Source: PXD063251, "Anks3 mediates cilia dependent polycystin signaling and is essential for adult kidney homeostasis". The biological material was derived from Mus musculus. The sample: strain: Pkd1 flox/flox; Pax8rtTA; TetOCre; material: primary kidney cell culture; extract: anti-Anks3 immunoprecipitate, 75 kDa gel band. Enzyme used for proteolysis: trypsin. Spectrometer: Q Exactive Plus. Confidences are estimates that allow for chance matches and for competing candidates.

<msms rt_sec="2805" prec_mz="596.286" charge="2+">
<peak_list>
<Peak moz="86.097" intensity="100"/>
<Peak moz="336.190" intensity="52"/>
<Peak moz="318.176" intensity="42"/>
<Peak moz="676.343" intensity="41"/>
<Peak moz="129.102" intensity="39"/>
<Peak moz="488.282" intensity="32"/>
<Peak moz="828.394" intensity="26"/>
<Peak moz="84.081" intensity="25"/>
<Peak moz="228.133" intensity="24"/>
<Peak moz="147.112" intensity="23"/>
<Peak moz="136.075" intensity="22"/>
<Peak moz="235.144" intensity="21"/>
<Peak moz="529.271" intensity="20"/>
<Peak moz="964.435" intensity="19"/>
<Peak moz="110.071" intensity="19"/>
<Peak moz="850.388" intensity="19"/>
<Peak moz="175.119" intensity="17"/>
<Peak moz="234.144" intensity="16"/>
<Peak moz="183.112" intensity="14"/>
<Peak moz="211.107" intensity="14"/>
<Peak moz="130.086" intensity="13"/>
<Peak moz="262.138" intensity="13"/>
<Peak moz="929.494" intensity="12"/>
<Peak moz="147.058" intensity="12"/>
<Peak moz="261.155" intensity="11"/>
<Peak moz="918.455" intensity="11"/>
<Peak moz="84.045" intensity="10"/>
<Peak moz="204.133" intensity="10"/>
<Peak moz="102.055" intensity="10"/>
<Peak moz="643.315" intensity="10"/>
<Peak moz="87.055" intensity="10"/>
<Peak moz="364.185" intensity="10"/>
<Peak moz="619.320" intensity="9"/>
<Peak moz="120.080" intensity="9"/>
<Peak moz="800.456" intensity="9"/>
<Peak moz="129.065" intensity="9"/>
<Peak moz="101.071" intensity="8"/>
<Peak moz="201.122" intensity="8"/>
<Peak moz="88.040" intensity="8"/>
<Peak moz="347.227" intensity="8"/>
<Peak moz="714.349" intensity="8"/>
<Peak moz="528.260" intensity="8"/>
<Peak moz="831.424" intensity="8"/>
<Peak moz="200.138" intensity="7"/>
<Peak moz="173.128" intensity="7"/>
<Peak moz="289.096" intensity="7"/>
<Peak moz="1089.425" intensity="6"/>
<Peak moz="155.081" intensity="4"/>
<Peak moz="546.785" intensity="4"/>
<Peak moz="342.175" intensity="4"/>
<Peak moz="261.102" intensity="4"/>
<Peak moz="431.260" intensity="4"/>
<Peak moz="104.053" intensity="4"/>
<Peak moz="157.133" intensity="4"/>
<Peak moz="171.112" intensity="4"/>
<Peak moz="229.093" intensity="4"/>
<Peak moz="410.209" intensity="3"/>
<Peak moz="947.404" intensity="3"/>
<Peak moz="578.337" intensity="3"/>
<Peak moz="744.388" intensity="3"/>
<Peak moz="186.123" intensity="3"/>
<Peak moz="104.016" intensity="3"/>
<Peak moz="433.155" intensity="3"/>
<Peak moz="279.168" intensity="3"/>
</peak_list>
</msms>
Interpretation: LNNC(+71.04)GMGIGGGK
Estimated confidence: highly likely, 90%
Molecular formula: C47H82N16O16S2 | Matched intensity: 53% | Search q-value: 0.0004 | Protein match: Ran GTPase-activating protein 1 (Rangap1, P46061) | Protein positions: 149-160 | Taxon: Mus musculus | Stretches of unproven order: L1-N2
Marked peaks:
147.112,y1
204.133,y2
261.155,y3
318.176,y4
431.260,y5
488.282,y6
619.320,y7
676.343,y8
850.388,y9
964.435,y10
228.133,b2
342.175,b3
129.102,y1-H2O
130.086,y1-NH3
186.123,y2-H2O
947.404,y10-NH3
211.107,b2-NH3
200.138,a2
171.112,internal-GI
229.093,internal-NN
261.102,internal-NC(+71.04)-CO
289.096,internal-NC(+71.04)
84.081,imm K-NH3
86.097,imm L/I
87.055,imm N
104.053,imm M